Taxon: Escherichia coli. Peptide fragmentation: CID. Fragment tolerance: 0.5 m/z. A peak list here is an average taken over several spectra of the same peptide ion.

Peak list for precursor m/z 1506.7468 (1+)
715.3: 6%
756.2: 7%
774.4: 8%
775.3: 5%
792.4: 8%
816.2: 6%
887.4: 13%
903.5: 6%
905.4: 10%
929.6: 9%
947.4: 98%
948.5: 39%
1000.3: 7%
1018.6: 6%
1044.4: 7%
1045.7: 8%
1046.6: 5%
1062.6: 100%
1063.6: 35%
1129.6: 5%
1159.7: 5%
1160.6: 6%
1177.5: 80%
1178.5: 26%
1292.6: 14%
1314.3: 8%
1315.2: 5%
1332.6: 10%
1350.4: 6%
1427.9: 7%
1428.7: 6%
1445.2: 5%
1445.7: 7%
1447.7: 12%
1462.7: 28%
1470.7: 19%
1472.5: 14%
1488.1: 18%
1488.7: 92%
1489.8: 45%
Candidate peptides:
  LTDDDMTIIEGKR [0.99]
Formula: C62H107N17O24S; Calculated mass: 1505.7396 Da; Organism: Escherichia coli; Stretches of unproven order: L1-T2, M6-I8, I9-K12
Annotated peaks:
1062.6,y9
947.4,y8
1488.7,p-H2O
1177.5,y10
948.5,y8 M+1
1063.6,y9 M+1
1178.5,y10 M+1
1292.6,y11
887.4,b8-H2O
905.4,b8
1332.6,b12
929.6,y8-H2O
774.4,b7-H2O
775.3,b7-H2O M+1